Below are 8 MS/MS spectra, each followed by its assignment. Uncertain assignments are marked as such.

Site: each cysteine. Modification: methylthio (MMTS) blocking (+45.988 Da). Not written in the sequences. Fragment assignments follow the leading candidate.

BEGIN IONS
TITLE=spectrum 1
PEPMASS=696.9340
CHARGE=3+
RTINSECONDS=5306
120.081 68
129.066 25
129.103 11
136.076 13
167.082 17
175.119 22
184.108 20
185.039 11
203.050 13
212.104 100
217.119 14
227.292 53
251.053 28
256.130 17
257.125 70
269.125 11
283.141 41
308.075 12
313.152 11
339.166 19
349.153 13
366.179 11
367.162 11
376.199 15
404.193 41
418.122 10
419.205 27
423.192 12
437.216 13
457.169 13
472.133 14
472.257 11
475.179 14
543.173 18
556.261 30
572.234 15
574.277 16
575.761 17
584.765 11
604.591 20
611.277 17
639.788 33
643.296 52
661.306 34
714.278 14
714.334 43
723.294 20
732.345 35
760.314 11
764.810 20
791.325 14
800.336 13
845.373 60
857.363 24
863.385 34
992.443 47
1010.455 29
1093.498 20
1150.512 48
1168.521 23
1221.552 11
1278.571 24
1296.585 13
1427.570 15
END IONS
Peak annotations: nothing assigned
Suggested sequence: unknown

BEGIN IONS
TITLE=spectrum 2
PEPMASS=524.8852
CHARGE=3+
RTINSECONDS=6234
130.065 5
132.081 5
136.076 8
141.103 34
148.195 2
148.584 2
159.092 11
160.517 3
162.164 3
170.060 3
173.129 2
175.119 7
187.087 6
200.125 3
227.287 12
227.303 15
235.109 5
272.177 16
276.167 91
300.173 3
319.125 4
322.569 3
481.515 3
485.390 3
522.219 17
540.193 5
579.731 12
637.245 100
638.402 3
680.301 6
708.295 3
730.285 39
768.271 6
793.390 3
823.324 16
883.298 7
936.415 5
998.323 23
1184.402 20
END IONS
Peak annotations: y1 +R (175.119), y2 +T (276.167), y4 +CD (540.193), y5 +P (637.245), y5^2 (319.125), y9^2 (522.219), y10^2 +D (579.731), y12^2 +WD (730.285), b2 +LW (300.173), b8 (936.415), a2 (272.177), imm W (159.092)
Suggested sequence: LWDDGVIDPCDTR plus a sodium ion in place of a proton (+21.982 Da), site not determined (90%)

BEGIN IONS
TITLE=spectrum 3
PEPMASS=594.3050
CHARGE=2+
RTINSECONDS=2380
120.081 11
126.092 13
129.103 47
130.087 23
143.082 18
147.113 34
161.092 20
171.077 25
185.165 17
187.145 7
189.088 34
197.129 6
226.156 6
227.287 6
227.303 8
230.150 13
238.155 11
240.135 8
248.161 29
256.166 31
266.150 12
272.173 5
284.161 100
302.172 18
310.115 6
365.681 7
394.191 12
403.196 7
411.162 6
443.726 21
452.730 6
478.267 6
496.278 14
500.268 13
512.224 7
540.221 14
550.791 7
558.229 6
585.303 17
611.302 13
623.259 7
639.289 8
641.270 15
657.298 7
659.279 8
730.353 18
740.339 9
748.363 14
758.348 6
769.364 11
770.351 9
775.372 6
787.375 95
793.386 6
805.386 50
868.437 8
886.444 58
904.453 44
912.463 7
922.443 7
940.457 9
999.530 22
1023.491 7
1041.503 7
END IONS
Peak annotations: y1 +K (147.113), y2 +T (248.161), y4 +TF (496.278), y6 +HD[Dehydrated] (730.353), y6^2 (365.681), y7 +G (787.375), y7^2 (394.191), y8 +V (886.444), y8^2 (443.726), y9 +L (999.530), y9^2 (500.268), y10^2 +T (550.791), b2 +ST (189.088), b3 +L (302.172), b8 (793.386), b9 +F (940.457), b10 +T (1041.503), y1-18 (129.103), y1-17 (130.087), y2-18 (230.150), y4-18 (478.267), y7-18 (769.364), y7-17 (770.351), y8-18 (868.437), b2-18 (171.077), b3-18 (284.161), b8-18 (775.372), b9-18 (922.443), b10-18 (1023.491), a2 (161.092), a9 (912.463), prec-18^2 (585.303), imm F (120.081)
Suggested sequence: STLVGHD[Dehydrated]TFTK (40%) / STLVGHDT[Dehydrated]FTK (20%)
Too few site-determining ions to place the modification firmly.

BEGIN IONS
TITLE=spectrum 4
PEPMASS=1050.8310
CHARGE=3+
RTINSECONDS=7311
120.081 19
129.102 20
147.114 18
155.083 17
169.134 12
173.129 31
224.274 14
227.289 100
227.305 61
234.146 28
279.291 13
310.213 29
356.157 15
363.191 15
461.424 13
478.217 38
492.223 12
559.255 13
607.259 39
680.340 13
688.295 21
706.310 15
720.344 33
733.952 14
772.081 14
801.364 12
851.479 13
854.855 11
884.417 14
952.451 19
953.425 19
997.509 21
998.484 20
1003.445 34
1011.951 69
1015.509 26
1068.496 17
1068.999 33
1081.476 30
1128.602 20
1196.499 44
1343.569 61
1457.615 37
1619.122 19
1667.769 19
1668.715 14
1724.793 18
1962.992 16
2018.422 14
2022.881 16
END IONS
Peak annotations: y1 +K (147.114), y2 +S (234.146), y3 +E (363.191), y4 +D (478.217), y5 +E (607.259), y6 +I (720.344), y9 +ETM (1081.476), y10 +D (1196.499), y11 +F (1343.569), y12 +N (1457.615), y14 +PL (1667.769), y15 +G (1724.793), y18 +PSN (2022.881), y18^2 (1011.951), y19^2 +I (1068.496), b6 (706.310), b9 +PVI (1015.509), b10 +I (1128.602), y1-18 (129.102), y18-17^2 (1003.445), b6-18 (688.295), b8-18 (884.417), b9-18 (997.509), b9-17 (998.484), a2 (173.129), internal GP (155.083), internal PVI (310.213), internal PSNG (356.157), imm F (120.081), y19^2 13C (1068.999)
Suggested sequence: TVNEFN[Deamidated]PVIIPSNGPLNFDETMIEDESK (65%) / TVN[Deamidated]EFNPVIIPSNGPLNFDETMIEDESK (30%)
Too few site-determining ions to place the modification firmly.

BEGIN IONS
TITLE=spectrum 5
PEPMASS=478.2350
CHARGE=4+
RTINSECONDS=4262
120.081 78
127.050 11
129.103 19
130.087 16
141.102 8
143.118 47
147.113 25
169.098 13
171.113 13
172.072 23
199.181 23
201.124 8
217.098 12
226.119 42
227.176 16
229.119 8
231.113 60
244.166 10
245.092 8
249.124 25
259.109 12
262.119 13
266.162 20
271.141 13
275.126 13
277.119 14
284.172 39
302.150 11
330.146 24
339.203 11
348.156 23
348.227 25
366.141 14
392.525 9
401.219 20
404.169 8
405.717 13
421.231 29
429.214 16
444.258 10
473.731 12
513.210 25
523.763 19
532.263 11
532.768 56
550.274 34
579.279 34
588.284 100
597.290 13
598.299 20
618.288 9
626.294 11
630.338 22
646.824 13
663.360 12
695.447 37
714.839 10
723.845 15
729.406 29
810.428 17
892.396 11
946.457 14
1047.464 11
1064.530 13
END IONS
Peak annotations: y1 +K (147.113), y2 +H (284.172), y3 +H (421.231), y4 +E (550.274), y5 +I (663.360), y6 +F (810.428), y6^2 (405.717), y8 +TH[Oxidation] (1064.530), y8^2 (532.768), y9^2 +E (597.290), y10^2 +V (646.824), b2 +EF (277.119), b3 +A (348.156), b6 +VGN (618.288), y1-18 (129.103), y1-17 (130.087), y2-18 (266.162), y4-18 (532.263), y7-17 (946.457), y8-18^2 (523.763), y9-18^2 (588.284), y12-17^2 (723.845), b2-18 (259.109), b3-18 (330.146), b4-18 (429.214), a2 (249.124), prec-18^4 (473.731), internal AV-28 (143.118), internal AV (171.113), internal GN (172.072), internal VE-28 (201.124), internal VE (229.119), internal VGN (271.141), internal HH (275.126), internal EHH (404.169), imm F (120.081)
Suggested sequence: EFAVGNVETH[Oxidation]FIEHHK (75%)

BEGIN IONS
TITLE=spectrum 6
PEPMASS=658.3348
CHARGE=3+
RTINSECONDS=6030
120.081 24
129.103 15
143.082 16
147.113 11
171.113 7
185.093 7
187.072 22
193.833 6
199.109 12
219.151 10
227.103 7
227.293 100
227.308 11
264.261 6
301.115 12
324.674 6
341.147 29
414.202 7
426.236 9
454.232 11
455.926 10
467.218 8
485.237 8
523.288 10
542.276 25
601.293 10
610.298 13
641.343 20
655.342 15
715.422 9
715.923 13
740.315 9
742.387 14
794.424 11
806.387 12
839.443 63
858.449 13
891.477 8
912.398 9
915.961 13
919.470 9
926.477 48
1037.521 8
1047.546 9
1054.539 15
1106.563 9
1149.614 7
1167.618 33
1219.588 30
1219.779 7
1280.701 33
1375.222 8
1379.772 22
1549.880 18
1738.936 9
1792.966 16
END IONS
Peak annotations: y4 (542.276), y5 +V (641.343), y6 +T (742.387), y7 +P (839.443), y8 +S (926.477), y9 +Q (1054.539), y10 +L (1167.618), y11 +I (1280.701), y12 +V (1379.772), y14 +GL (1549.880), y16^2 +D[Cation:K]Q (915.961), b2 +AA (143.082), b8 (806.387), b9 +L (919.470), y10-18 (1149.614), a9 (891.477), internal GL (171.113), internal SP (185.093), internal PT (199.109), internal QSPT (414.202), internal LQSP (426.236), imm F (120.081)
Suggested sequence: AADQGLVILQSPTVGYFR + a potassium ion in place of a proton (+37.956 Da) (site open) (90%)

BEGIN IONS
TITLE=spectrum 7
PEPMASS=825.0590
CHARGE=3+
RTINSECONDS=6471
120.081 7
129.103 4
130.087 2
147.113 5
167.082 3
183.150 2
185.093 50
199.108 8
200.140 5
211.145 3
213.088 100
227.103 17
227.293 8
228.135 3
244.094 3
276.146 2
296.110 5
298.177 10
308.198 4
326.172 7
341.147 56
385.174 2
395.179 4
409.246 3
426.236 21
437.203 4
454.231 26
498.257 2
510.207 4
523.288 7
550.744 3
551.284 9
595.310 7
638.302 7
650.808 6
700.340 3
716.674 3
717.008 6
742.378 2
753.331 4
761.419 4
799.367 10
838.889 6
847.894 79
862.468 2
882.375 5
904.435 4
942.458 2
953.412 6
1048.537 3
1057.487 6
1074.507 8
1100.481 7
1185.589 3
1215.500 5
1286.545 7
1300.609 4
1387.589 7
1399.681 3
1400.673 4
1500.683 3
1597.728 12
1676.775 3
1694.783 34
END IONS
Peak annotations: y1 +K (147.113), y2 +C (296.110), y3 +V (395.179), y4 +D (510.207), y5 +K (638.302), y6 +D (753.331), y7 +E (882.375), y8 +A (953.412), y9 +F (1100.481), y9^2 (550.744), y10 +D (1215.500), y11 +A (1286.545), y12 +T (1387.589), y13 +L (1500.683), y14 +P (1597.728), y14^2 (799.367), y15 +P (1694.783), y15^2 (847.894), y16^2 +L (904.435), y19^2 +PEN (1074.507), y19^3 (716.674), b2 +[Delta:H(2)C(2)]-DA (213.088), b3 +I (326.172), y1-18 (129.103), y1-17 (130.087), y15-18 (1676.775), y15-18^2 (838.889), a2 (185.093), a3 (298.177), internal IP-28 (183.150), internal PE-28 (199.108), internal NL-28 (200.140), internal IP (211.145), internal PE (227.103), internal NL (228.135), internal EN (244.094), internal LPP (308.198), internal PEN (341.147), internal PPLT (409.246), internal IPEN (454.231), internal PLTAD (498.257), internal PENLP (551.284), internal PPLTAD (595.310), imm F (120.081), y19^3 13C (717.008)
Suggested sequence: [Delta:H(2)C(2)]-DAIPENLPPLTADFAEDKDVCK (85%)
Calculated monoisotopic mass: 2472.1553 Da; Precursor error: -0.0 ppm; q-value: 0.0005

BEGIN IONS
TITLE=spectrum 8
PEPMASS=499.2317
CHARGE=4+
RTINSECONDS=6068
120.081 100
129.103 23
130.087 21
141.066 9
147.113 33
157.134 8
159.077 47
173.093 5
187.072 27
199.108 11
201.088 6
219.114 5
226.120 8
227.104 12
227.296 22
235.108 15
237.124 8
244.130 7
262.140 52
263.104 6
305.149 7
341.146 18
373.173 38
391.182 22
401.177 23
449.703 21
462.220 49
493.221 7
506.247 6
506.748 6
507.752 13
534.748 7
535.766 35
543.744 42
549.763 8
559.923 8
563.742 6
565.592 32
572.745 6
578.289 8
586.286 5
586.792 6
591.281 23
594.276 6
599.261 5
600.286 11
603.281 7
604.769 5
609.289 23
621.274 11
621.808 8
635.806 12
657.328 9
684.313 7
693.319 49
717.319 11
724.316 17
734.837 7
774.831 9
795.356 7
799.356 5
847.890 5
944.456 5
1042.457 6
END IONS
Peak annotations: nothing assigned
Suggested sequence: no peptide assigned

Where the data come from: Sample organism: Arabidopsis thaliana. The sample: strain: Col-0; material: seedlings, 7-day-old; extract: streptavidin pull-down of biotinylated proteins, on-bead trypsin digest. The protein sample was treated with trypsin for digestion. Instrument: Orbitrap Exploris 480, HCD.